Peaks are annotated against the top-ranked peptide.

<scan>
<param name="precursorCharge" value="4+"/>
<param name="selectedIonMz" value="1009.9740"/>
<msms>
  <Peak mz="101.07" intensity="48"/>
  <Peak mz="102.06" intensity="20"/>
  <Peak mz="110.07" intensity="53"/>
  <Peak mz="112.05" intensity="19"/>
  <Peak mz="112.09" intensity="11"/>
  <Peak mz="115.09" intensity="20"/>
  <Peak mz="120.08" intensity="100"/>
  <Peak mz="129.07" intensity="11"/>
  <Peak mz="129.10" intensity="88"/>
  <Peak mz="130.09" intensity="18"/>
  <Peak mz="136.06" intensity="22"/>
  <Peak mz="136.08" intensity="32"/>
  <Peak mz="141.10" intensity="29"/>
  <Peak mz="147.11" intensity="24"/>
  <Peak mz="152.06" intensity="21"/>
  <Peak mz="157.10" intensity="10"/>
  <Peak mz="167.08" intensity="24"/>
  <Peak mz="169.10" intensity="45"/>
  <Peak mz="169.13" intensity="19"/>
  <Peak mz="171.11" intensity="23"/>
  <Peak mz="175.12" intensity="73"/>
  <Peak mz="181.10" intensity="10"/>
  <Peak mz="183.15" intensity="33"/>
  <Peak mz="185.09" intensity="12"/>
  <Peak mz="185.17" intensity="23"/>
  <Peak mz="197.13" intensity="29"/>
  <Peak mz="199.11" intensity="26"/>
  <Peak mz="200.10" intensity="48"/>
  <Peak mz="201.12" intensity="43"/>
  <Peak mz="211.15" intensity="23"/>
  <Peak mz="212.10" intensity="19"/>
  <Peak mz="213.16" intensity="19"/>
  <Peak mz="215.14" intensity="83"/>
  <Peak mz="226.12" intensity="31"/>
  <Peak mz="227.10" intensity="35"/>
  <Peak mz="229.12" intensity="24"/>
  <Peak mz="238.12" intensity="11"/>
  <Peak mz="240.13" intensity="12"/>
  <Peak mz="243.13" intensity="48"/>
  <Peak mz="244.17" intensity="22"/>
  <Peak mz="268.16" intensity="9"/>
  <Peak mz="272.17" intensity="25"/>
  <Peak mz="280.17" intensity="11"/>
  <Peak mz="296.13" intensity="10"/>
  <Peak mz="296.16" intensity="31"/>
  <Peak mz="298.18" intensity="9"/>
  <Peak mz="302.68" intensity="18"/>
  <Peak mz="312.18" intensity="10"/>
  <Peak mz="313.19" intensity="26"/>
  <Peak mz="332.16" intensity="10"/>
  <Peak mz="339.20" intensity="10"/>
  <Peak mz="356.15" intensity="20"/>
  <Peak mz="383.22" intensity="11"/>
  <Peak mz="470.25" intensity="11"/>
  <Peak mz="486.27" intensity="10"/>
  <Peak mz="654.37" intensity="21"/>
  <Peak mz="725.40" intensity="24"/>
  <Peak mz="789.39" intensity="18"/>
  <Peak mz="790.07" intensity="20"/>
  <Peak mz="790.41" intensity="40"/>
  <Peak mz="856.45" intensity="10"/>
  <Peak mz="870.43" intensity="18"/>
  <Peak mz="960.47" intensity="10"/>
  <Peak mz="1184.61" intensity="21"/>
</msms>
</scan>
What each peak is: 120.08 Imm-F; 215.14 a2; 175.12 y1; 110.07 Imm-H; 101.07 Imm-Q; 243.13 b2; 296.16 b3-H2O; 313.19 internal-IAQ; 725.40 y7; 654.37 y6; 102.06 a1; 789.39 y15^2; 383.22 y3; 280.17 internal-SPI-H2O; 112.09 Imm-R-NH3; 312.18 y2; 298.18 internal-SPI
Potential peptides:
  EIAQPTGDKTAAQFSVS[Phospho]PSTFQSPISSSSFM[Oxidation]ASALAHR selected as M+1 | 15%
  EIAQPT[Phospho]GDKTAAQFSVSPSTFQSPISSSSFM[Oxidation]ASALAHR selected as M+1 | 15%
  EIAQPTGDKT[Phospho]AAQFSVSPSTFQSPISSSSFM[Oxidation]ASALAHR selected as M+1 | 15%
  EIAQPTGDKTAAQFSVSPSTFQS[Phospho]PISSSSFM[Oxidation]ASALAHR selected as M+1 | 5%
  something else | 50%
The site of the modification is ambiguous.
Measured neutral mass: 4035.867 Da (M+1 peak)

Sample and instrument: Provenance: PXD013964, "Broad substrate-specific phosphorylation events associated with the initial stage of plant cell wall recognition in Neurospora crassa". The sample derives from Neurospora crassa. Sample conditions: strain: FGSC 2489; genotype: wild type; medium: Vogel's salts, pre-grown on 2% sucrose; treatment: D-galacturonic acid + L-rhamnose; dose: 1 mM each; time: 2 minute; extract: IMAC phosphopeptide enrichment. Enzyme: trypsin. Data acquired on Q Exactive.